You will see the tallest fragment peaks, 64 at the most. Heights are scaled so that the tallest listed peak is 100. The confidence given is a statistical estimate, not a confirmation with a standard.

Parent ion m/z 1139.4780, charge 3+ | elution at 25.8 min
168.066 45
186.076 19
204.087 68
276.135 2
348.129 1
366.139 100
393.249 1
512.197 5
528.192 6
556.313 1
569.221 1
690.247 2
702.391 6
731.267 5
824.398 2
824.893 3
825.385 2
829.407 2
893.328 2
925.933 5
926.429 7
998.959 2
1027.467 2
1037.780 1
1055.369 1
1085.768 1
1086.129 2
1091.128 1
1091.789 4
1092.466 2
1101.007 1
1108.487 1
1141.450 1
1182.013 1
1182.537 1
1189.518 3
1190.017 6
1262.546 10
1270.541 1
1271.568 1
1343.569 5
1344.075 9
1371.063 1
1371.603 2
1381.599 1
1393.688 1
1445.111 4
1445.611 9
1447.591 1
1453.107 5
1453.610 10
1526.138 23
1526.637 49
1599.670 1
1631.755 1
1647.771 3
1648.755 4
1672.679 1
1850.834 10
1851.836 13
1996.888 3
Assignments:
  168.066 HexNAc-2H2O oxonium
  186.076 HexNAc-H2O oxonium
  204.087 HexNAc oxonium
  276.135 int. FQ
  366.139 HexHexNAc oxonium
  393.249 y3
  512.197 HexHexNAcFuc oxonium
  528.192 Hex2HexNAc oxonium
  556.313 y4
  824.398 Y0^2
  824.893 Y0^2 iso1
  829.407 y7
  925.933 Y1^2
  926.429 y8-17
  998.959 Y1+Fuc^2
  1027.467 Y2^2
  1092.466 b10
  1108.487 Y3^2
  1189.518 Y4^2
  1190.017 Y4^2 iso1
  1270.541 Y5^2
  1647.771 Y0
  1850.834 Y1
  1851.836 Y1 iso1
  1996.888 Y1+Fuc
Candidate sequences: {"LAFQNMN[Glycan:HexNAc4Hex5Fuc1]GSEYFVK": "90%"}
Precursor mass error: -1.1 ppm; Explained intensity: 65%; Protein match: Mesothelin (MSLN, Q13421); Residues: 490-503; Taxon: Homo sapiens; Measured neutral mass: 3415.412 Da; Order not shown by the fragments: L1-N7, G8-E10, F12-K14

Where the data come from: organism=Homo sapiens. The study maps the protease cleavage sites that release shed mesothelin (MSLN) from cells, to support an antibody and CAR T cells that bind the juxta-membrane region. Shed MSLN was immunoaffinity-purified from patient ascites, fractionated and trypsin-digested to identify its C-terminal ends by LC-MS. Sample conditions: extract: anti-MSLN affinity-purified shed MSLN, trypsin digest; fraction: fraction 4. The digest was prepared with trypsin. Instrument = Orbitrap Fusion.